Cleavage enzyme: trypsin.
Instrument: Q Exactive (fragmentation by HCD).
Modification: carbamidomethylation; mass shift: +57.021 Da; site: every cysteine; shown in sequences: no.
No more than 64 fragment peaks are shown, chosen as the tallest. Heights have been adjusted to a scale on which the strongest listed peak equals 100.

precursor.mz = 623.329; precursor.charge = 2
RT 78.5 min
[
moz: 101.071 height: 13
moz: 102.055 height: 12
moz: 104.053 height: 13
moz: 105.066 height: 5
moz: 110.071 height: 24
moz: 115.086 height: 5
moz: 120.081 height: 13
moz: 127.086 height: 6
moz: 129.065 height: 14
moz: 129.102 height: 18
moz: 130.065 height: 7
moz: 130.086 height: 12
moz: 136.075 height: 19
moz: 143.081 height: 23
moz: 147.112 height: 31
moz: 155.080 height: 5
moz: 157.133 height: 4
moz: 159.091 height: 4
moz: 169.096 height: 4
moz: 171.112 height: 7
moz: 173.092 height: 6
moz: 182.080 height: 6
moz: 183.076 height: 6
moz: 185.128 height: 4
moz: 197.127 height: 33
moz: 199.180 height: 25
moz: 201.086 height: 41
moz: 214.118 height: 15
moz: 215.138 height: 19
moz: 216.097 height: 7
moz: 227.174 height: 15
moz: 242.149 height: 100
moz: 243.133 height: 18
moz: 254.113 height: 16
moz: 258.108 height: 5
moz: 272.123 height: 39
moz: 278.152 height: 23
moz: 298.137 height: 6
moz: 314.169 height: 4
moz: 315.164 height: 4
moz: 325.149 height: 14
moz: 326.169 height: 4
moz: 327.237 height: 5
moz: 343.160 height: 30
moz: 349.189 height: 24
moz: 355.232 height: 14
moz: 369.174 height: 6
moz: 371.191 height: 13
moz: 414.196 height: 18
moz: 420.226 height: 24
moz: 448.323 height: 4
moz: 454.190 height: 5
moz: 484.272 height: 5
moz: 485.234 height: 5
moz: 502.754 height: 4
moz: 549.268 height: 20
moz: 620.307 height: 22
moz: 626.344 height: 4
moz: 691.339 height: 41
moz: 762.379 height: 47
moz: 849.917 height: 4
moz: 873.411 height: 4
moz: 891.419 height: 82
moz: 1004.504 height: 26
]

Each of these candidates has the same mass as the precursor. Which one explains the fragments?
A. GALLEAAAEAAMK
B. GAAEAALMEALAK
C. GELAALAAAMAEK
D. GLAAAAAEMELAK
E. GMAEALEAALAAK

Which one? A, GALLEAAAEAAMK. Ion matches (b and y): 16 for A, 2 for B, 6 for C, 5 for D and 1 for E.

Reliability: 0.99
Interpreted peaks: {"147.11": "y1", "278.15": "y2", "349.19": "y3", "420.23": "y4", "549.27": "y5", "620.31": "y6", "691.34": "y7", "762.38": "y8", "891.42": "y9", "1004.50": "y10", "502.75": "y10^2", "129.07": "b2", "242.15": "b3", "355.23": "b4", "484.27": "b5", "626.34": "b7", "129.10": "y1-H2O", "130.09": "y1-NH3", "873.41": "y9-H2O", "101.07": "a2", "327.24": "a4", "115.09": "int(AA-CO)", "143.08": "int(AA)", "157.13": "int(AL-CO)", "173.09": "int(EA-CO)", "183.08": "int(EA-H2O)", "185.13": "int(AL)", "199.18": "int(LL-CO)", "201.09": "int(EA)", "214.12": "int(AAA)", "215.14": "int(LE-CO)", "227.17": "int(LL)", "243.13": "int(LE)", "254.11": "int(EAA-H2O)", "272.12": "int(EAA)", "314.17": "int(LEA)", "343.16": "int(EAAA)", "102.06": "immonium E", "104.05": "immonium M"}